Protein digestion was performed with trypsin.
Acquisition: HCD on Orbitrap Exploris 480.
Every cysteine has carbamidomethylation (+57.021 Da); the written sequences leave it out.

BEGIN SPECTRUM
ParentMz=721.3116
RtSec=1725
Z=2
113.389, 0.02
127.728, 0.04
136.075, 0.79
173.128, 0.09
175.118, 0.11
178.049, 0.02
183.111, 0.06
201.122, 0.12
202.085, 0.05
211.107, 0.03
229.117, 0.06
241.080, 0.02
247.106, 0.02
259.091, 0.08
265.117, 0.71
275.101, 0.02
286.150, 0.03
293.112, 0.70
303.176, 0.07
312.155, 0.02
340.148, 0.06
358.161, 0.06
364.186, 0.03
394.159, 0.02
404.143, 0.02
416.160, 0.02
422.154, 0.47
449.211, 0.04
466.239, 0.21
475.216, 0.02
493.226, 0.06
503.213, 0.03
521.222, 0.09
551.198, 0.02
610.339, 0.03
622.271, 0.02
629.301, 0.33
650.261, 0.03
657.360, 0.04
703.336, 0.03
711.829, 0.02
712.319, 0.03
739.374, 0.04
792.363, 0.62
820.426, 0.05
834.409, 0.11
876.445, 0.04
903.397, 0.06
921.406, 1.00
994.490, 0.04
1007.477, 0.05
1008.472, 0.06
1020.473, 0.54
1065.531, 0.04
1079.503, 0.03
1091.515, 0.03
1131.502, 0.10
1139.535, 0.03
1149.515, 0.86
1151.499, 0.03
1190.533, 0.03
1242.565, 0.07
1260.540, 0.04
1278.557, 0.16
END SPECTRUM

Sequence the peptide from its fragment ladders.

Precursor m/z 721.3116, charge 2+, neutral mass 1440.609 Da.

Reading the y ions from the C-terminus, with water plus a proton (19.018) as the start:
y1 175.118: +156.100 = R
y2 303.176: +128.058 = Q
y3 466.239: +163.063 = Y
y4 629.301: +163.062 = Y
y5 792.363: +163.062 = Y
y6 921.406: +129.043 = E
y7 1020.473: +99.067 = V
y8 1149.515: +129.042 = E
y9 1278.557: +129.042 = E
Intact peptide (MH+) less the final y ion: 163.06 = Y

b series, read from the N-terminus, beginning at a proton (1.007):
b2 293.112: +292.105 = perhaps E + Y (order unknown)
b3 422.154: +129.042 = E
b4 521.222: +99.068 = V
b5 650.261: +129.039 = E

Result: YEEVEYYYQR, 1440.620 Da (calculated).

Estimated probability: 0.99
Ions assigned:
- y1, 175.118
- y2, 303.176
- y3, 466.239
- y4, 629.301
- y5, 792.363
- y6, 921.406
- y7, 1020.473
- y8, 1149.515
- y9, 1278.557
- b2, 293.112
- b3, 422.154
- b4, 521.222
- b5, 650.261
- y2-NH3, 286.150
- y3-NH3, 449.211
- y6-H2O, 903.397
- y8-H2O, 1131.502
- y9-H2O, 1260.540
- b2-H2O, 275.101
- b3-H2O, 404.143
- b4-H2O, 503.213
- a2, 265.117
- a3, 394.159
- a4, 493.226
- a5, 622.271
- int. EV-CO, 201.122
- int. EV-H2O, 211.107
- int. EV, 229.117
- int. EE-H2O, 241.080
- int. EE, 259.091
- int. EEV-H2O, 340.148
- int. EEV, 358.161
- imm(Y), 136.075